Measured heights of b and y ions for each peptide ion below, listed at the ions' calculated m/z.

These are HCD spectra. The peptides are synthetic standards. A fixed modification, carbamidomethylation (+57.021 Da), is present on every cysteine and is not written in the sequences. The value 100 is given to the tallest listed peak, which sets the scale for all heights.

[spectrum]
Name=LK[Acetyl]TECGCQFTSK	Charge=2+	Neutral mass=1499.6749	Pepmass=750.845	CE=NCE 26
mass | abundance % | annotation
147.113 | 3 | y1
234.145 | 8 | y2
284.197 | 47 | b2
335.193 | 8 | y3
385.245 | 12 | b3
482.261 | 7 | y4
514.287 | 2 | b4
610.320 | 3 | y5
694.303 | 18 | y11²⁺
827.372 | 18 | y7
987.402 | 23 | y8
1116.445 | 24 | y9
1217.493 | 100 | y10
1387.598 | 3 | y11

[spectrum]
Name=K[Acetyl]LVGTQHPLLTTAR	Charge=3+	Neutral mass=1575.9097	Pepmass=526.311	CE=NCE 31
mass | abundance % | annotation
175.119 | 3 | y1
284.197 | 24 | b2
347.204 | 1 | y3
383.265 | 10 | b3
386.240 | 6 | y7²⁺
448.251 | 6 | y4
454.769 | 13 | y8²⁺
561.336 | 9 | y5
569.322 | 3 | y10²⁺
597.833 | 41 | y11²⁺
647.367 | 100 | y12²⁺
669.393 | 2 | b6
674.420 | 9 | y6
703.909 | 26 | y13²⁺
771.472 | 77 | y7
806.452 | 2 | b7
908.531 | 15 | y8

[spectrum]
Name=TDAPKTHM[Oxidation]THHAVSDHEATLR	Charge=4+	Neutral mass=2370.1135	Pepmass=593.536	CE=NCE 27
mass | abundance % | annotation
217.082 | 75 | b2
363.698 | 50 | y6²⁺
460.288 | 75 | y4
594.937 | 50 | b16³⁺
618.310 | 50 | y11²⁺
637.952 | 50 | b17³⁺
695.341 | 100 | y18³⁺
719.020 | 50 | y19³⁺
823.373 | 50 | b15²⁺

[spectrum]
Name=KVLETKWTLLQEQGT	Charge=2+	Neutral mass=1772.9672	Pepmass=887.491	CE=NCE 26
mass | abundance % | annotation
120.066 | 5 | y1
177.087 | 9 | y2
228.171 | 12 | b2
305.146 | 36 | y3
341.255 | 14 | b3
434.188 | 22 | y4
470.297 | 21 | b4
562.247 | 32 | y5
571.345 | 18 | b5
606.871 | 5 | b10²⁺
670.900 | 20 | b11²⁺
675.331 | 23 | y6
699.440 | 36 | b6
735.422 | 46 | b12²⁺
788.415 | 13 | y7
799.451 | 100 | b13²⁺
827.962 | 47 | b14²⁺
885.519 | 27 | b7
889.463 | 11 | y8
986.567 | 30 | b8
1075.542 | 12 | y9
1099.651 | 42 | b9
1203.637 | 8 | y10
1212.735 | 65 | b10
1304.684 | 12 | y11
1340.794 | 30 | b11
1469.836 | 12 | b12
1546.811 | 6 | y13

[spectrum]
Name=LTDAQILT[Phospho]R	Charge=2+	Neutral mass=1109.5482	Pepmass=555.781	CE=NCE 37
mass | abundance % | annotation
175.119 | 75 | y1
215.139 | 100 | b2
330.166 | 69 | b3
356.133 | 8 | y2
401.203 | 22 | b4
469.217 | 10 | y3
529.262 | 21 | b5
582.301 | 34 | y4
642.346 | 7 | b6
755.430 | 3 | b7
781.397 | 68 | y6
896.424 | 43 | y7
997.471 | 22 | y8

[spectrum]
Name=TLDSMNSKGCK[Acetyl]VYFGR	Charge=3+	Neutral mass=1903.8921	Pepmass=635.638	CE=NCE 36
mass | abundance % | annotation
175.119 | 9 | y1
215.139 | 28 | b2
232.140 | 13 | y2
330.166 | 8 | b3
379.209 | 16 | y3
542.272 | 43 | y4
578.800 | 16 | y9²⁺
622.316 | 13 | y10²⁺
641.341 | 22 | y5
679.338 | 14 | y11²⁺
744.858 | 7 | y12²⁺
788.374 | 14 | y13²⁺
811.446 | 14 | y6
837.387 | 8 | b14²⁺
845.887 | 20 | y14²⁺
971.477 | 19 | y7
1028.498 | 100 | y8
1156.593 | 19 | y9
1243.625 | 15 | y10
1357.668 | 12 | y11

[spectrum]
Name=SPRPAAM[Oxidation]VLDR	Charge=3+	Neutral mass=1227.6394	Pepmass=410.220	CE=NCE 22
mass | abundance % | annotation
175.119 | 16 | y1
185.092 | 2 | b2
202.119 | 3 | y3²⁺
251.653 | 7 | y4²⁺
255.145 | 5 | b5²⁺
290.146 | 27 | y2
290.664 | 17 | b6²⁺
325.171 | 20 | y5²⁺
341.193 | 5 | b3
360.689 | 4 | y6²⁺
364.181 | 69 | b7²⁺
403.230 | 100 | y3
413.716 | 9 | b8²⁺
444.734 | 5 | y8²⁺
470.258 | 1 | b9²⁺
502.298 | 96 | y4
509.283 | 24 | b5
522.785 | 17 | y9²⁺
571.311 | 21 | y10²⁺
580.320 | 87 | b6
649.334 | 14 | y5
720.371 | 2 | y6
727.356 | 31 | b7
826.424 | 6 | b8

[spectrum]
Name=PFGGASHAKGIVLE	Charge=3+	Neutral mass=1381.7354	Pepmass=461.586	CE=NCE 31
mass | abundance % | annotation
148.060 | 100 | y1
245.128 | 34 | b2
261.145 | 63 | y2
302.150 | 8 | b3
327.653 | 7 | b7²⁺
359.171 | 4 | b4
360.213 | 3 | y3
363.172 | 3 | b8²⁺
427.219 | 7 | b9²⁺
430.208 | 4 | b5
433.758 | 2 | y8²⁺
455.730 | 25 | b10²⁺
512.272 | 41 | b11²⁺
517.241 | 4 | b6
561.806 | 51 | b12²⁺
569.814 | 14 | y12²⁺
618.348 | 4 | b13²⁺
643.349 | 6 | y13²⁺
654.299 | 5 | b7
658.413 | 2 | y6
725.337 | 7 | b8
729.451 | 3 | y7
853.432 | 4 | b9
910.453 | 5 | b10
1023.537 | 6 | b11
1122.605 | 1 | b12
1138.621 | 5 | y12

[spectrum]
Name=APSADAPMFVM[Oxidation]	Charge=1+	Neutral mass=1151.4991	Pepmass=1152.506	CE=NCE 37
mass | abundance % | annotation
166.053 | 100 | y1
169.097 | 33 | b2
256.129 | 46 | b3
265.122 | 63 | y2
327.166 | 9 | b4
412.190 | 32 | y3
442.193 | 84 | b5
513.230 | 26 | b6
640.283 | 27 | y5

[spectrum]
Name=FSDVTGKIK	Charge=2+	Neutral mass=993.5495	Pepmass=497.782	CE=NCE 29
mass | abundance % | annotation
147.113 | 32 | y1
235.108 | 42 | b2
260.197 | 12 | y2
350.135 | 52 | b3
380.732 | 4 | y7²⁺
388.292 | 4 | y3
424.248 | 36 | y8²⁺
445.313 | 24 | y4
449.203 | 4 | b4
546.361 | 78 | y5
645.429 | 42 | y6
760.456 | 100 | y7
847.488 | 97 | y8

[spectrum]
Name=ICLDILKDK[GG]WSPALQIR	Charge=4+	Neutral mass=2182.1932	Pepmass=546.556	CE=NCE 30
mass | abundance % | annotation
175.119 | 18 | y1
265.176 | 6 | y4²⁺
274.122 | 60 | b2
288.203 | 19 | y2
349.221 | 66 | y6²⁺
387.206 | 11 | b3
392.737 | 9 | y7²⁺
416.262 | 70 | y3
502.233 | 44 | b4
529.346 | 88 | y4
600.383 | 57 | y5
607.334 | 22 | b9²⁺
615.317 | 26 | b5
690.710 | 10 | y16³⁺
697.436 | 100 | y6
700.374 | 16 | b10²⁺
728.401 | 39 | b6
743.890 | 12 | b11²⁺
784.468 | 23 | y7
784.949 | 15 | y12²⁺
899.005 | 17 | y14²⁺
970.547 | 11 | y8
1213.661 | 10 | b9

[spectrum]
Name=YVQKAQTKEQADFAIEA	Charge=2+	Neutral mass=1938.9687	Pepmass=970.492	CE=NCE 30
mass | abundance % | annotation
219.098 | 19 | y2
263.139 | 58 | b2
391.198 | 70 | b3
403.219 | 5 | y4
519.293 | 20 | b4
550.287 | 5 | y5
590.330 | 48 | b5
602.820 | 13 | b10²⁺
638.338 | 23 | b11²⁺
695.852 | 47 | b12²⁺
718.388 | 51 | b6
769.386 | 34 | b13²⁺
804.904 | 100 | b14²⁺
819.436 | 33 | b7
839.426 | 16 | y15²⁺
861.446 | 43 | b15²⁺
925.968 | 21 | b16²⁺
947.531 | 18 | b8
1076.573 | 19 | b9
1121.547 | 9 | y10
1204.632 | 24 | b10
1222.595 | 8 | y11
1275.669 | 22 | b11
1390.696 | 19 | b12
1421.691 | 12 | y13
1537.765 | 7 | b13
1549.786 | 7 | y14
1608.802 | 16 | b14